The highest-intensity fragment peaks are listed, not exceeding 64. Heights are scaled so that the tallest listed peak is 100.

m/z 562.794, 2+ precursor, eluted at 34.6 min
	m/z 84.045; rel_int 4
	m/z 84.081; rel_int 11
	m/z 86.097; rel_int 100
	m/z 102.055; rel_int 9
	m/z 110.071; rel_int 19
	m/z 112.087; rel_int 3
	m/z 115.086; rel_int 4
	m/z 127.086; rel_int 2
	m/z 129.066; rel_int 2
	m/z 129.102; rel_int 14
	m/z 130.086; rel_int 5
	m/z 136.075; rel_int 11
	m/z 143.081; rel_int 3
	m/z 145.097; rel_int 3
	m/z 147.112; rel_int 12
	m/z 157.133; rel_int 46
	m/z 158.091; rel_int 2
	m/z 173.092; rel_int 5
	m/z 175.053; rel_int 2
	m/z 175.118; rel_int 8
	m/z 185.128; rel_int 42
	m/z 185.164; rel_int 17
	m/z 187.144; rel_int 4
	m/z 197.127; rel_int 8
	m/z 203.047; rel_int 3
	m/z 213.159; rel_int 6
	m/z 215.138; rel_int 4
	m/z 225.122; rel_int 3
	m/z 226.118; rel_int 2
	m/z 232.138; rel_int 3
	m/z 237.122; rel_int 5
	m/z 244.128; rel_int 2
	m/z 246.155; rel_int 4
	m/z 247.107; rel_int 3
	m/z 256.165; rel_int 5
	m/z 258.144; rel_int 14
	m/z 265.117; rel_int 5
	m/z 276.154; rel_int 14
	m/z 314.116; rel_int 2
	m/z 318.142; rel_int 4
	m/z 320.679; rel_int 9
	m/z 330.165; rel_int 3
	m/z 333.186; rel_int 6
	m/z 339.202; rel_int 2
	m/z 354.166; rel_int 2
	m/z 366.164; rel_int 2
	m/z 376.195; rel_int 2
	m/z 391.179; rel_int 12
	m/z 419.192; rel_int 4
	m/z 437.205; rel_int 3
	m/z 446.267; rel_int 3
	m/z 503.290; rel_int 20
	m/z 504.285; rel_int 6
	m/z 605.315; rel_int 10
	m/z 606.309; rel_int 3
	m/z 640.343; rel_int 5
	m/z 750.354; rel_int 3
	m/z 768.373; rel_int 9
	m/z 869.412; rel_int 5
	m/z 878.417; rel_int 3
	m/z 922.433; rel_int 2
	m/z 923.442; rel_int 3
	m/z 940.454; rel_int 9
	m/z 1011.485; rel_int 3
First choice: LAATYTIDEK - 99%
PTMs: none
Molecular formula: C50H81N11O18
Theoretical neutral mass: 1123.5761 Da
Explained intensity: 73%
Bonds covered: 8 of 9
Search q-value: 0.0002
Organism: Nitrospira moscoviensis
Residues whose order the peaks leave open: T6-I7
Peak assignments: 147.112 -> y1, 276.154 -> y2, 391.179 -> y3, 605.315 -> y5, 768.373 -> y6, 869.412 -> y7, 940.454 -> y8, 1011.485 -> y9, 185.128 -> b2, 256.165 -> b3, 129.102 -> y1-H2O, 130.086 -> y1-NH3, 258.144 -> y2-H2O, 750.354 -> y6-H2O, 922.433 -> y8-H2O, 923.442 -> y8-NH3, 339.202 -> b4-H2O, 157.133 -> a2, 115.086 -> int AA-CO, 143.081 -> int AA, 145.097 -> int AT-CO, 173.092 -> int AT, 187.144 -> int TI-CO, 197.127 -> int TI-H2O, 215.138 -> int TI, 226.118 -> int AAT-H2O, 237.122 -> int TY-CO, 244.128 -> int AAT, 247.107 -> int TY-H2O, 265.117 -> int TY, 330.165 -> int TID, 366.164 -> int TYT, 84.045 -> immonium E-H2O, 84.081 -> immonium K-NH3, 86.097 -> immonium L/I, 102.055 -> immonium E, 136.075 -> immonium Y

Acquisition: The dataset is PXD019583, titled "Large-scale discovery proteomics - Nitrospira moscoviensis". Species of origin: Nitrospira moscoviensis. Experimental condition: run type: fraction series; strain: M-1; genome: NZ_CP011801.1; material: cells; medium: NOB mineral salts medium with nitrite; setting: membrane bioreactor, steady state; extract: soluble protein fraction, high pH reversed-phase fractionated; fraction: high pH fraction 2. Protein cleavage by trypsin. The instrument was Q Exactive.